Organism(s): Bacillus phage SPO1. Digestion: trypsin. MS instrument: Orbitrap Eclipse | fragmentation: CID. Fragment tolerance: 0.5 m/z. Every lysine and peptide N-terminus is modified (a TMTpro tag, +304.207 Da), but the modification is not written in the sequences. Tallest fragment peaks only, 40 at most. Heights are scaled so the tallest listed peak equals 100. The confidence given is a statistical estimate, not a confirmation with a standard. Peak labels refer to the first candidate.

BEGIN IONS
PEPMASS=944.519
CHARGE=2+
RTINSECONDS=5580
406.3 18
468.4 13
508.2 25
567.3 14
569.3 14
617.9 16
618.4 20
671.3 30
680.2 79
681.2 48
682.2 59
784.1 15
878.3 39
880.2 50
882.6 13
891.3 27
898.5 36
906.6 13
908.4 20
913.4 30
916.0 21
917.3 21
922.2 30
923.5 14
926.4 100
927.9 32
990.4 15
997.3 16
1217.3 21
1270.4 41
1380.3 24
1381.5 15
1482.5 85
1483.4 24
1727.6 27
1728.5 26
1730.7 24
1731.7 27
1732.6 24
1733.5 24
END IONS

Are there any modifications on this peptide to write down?
Nope.

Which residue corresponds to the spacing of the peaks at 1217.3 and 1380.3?
Observed difference: 163.0. Matching residue: tyrosine (Y). Residue mass: 163.1.

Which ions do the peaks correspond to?
y2 at 508.2, y3 at 671.3, y5 at 898.5, y6 at 997.3, y9 at 1270.4, y11 at 1482.5, b1 at 406.3, b3 at 618.4, b6 at 891.3, b7 at 990.4, b9 at 1217.3, b10 at 1380.3, y5-18 at 880.2, b10 iso1 at 1381.5, y11 iso1 at 1483.4

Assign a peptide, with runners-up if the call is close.
TPDSGEVNIYGK (0.99)